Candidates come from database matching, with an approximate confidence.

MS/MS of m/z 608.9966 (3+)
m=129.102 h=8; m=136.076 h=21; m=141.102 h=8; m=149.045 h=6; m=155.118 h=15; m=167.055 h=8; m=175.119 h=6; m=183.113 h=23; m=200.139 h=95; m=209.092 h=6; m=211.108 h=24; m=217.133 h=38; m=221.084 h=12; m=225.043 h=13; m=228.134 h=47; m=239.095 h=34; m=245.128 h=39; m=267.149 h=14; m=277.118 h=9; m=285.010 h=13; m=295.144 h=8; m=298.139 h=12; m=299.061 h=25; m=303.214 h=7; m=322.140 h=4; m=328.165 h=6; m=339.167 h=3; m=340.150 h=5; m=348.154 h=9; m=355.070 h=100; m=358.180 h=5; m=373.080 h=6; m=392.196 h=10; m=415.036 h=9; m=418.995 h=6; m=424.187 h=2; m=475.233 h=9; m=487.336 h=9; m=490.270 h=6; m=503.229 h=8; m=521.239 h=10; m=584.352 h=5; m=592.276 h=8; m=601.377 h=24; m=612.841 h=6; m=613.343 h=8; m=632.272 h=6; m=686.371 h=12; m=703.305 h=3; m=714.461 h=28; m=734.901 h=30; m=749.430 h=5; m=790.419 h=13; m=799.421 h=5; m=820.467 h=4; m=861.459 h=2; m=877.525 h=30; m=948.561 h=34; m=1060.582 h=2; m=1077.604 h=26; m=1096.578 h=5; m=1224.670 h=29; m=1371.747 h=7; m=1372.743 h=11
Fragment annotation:
* 303.214 = y2 +RK
* 487.336 = y4 +AL
* 601.377 = y5 +N
* 714.461 = y6 +L
* 877.525 = y7 +Y
* 948.561 = y8 +A
* 1077.604 = y9 +E
* 1224.670 = y10 +F
* 612.841 = y10++
* 1371.747 = y11 +F
* 686.371 = y11++
* 734.901 = y12++ +P
* 490.270 = y12+++
* 799.421 = y13++ +E
* 228.134 = b2 +NL
* 129.102 = y1-H2O
* 584.352 = y5-NH3
* 1060.582 = y9-NH3
* 790.419 = y13-H2O++
* 211.108 = b2-NH3
* 339.167 = b3-H2O
* 340.150 = b3-NH3
* 200.139 = a2
* 217.133 = int(PF-CO)
* 245.128 = int(PF)
* 267.149 = int(FF-CO)
* 277.118 = int(FE)
* 295.144 = int(FF)
* 348.154 = int(FEA)
* 392.196 = int(PFF)
* 424.187 = int(FFE)
* 521.239 = int(EPFF)
* 592.276 = int(PFFEA)
* 136.076 = Y immonium
* 613.343 = y10++ M+1
* 1372.743 = y11 M+1
Candidates, best first:
  NLEPFFEAYLNALRK - almost certain, 99%
Modifications: none; Molecular formula: C86H129N21O23; Bond coverage: 11 of 14; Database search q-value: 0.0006; Source protein: Keratin 4 (KRT4, A0A452G800); Species: Capra hircus; Measured neutral mass: 1823.968 Da; Order taken from the database: N1-L2, A12-L13, R14-K15

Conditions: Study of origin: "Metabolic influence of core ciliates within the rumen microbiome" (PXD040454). Source species: Capra hircus. Experimental condition: material: rumen fluid. Enzymatic digestion was performed using trypsin. MS/MS acquired on Q Exactive HF.